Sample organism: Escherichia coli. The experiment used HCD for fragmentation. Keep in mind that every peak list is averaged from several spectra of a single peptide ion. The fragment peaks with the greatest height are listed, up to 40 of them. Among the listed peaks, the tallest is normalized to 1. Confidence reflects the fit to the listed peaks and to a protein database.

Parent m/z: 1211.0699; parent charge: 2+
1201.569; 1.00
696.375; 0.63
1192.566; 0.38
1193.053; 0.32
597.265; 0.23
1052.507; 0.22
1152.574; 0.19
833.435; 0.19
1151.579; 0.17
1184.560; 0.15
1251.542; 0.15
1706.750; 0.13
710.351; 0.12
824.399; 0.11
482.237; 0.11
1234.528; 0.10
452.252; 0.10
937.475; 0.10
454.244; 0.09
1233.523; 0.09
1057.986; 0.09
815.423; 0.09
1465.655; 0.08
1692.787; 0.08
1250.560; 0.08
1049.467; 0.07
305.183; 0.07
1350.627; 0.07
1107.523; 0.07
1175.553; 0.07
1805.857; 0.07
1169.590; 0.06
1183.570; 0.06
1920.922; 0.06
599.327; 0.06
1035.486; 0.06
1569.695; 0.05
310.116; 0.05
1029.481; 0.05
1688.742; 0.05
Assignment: STVGHDLNLDVCSKC(ox)HPFFTGK, high
Mods: oxidation on C15; Molecular formula: C105H161N29O33S2; Matched intensity: 44%; Bond coverage: 12 of 21; Taxon: Escherichia coli; Stretches of unproven order: S1-H5, C12-C15, T20-K22
Peaks accounted for: 696.375 [y6], 597.265 [b6], 1052.507 [b10], 1152.574 [b11 M+1], 833.435 [y7], 1151.579 [b11], 710.351 [b7], 824.399 [b8], 482.237 [b5], 452.252 [y4], 937.475 [b9], 454.244 [a5], 815.423 [y7-H2O], 305.183 [y3], 599.327 [y5], 1035.486 [b10-NH3], 310.116 [internal-GHD]